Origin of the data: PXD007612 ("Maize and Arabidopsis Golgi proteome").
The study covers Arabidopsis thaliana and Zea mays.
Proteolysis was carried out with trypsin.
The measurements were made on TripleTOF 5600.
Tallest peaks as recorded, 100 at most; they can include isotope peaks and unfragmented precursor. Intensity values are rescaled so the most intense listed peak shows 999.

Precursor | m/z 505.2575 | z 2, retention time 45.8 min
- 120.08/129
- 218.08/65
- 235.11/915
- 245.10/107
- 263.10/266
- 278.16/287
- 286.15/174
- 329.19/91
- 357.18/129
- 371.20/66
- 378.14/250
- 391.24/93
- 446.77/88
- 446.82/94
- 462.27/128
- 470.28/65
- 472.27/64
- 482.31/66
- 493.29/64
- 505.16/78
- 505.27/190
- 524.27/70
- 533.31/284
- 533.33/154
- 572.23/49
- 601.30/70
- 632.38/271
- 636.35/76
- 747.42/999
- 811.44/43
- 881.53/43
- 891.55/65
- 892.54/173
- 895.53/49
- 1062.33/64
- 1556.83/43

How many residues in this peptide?
It contains 9 residues.

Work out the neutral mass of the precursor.
Take the m/z, subtract 1.00728, multiply what remains by 2, and you get 1008.500 Da.

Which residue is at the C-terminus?
K = lysine.

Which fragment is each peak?
278.16 (y2 +MK), 391.24 (y3 +L), 462.27 (y4 +A), 533.31 (y5 +A), 632.38 (y6 +V), 747.42 (y7 +D), 263.10 (b2 +DF), 378.14 (b3 +D), 245.10 (b2-H2O), 235.11 (a2), 357.18 (internal DVAA), 120.08 (immonium F)

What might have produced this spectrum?
DFDVAALMK
Confidence: 99%

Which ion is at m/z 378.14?
The ion b3 accounts for m/z 378.14: the first 3 residues (DFD), charge 1+.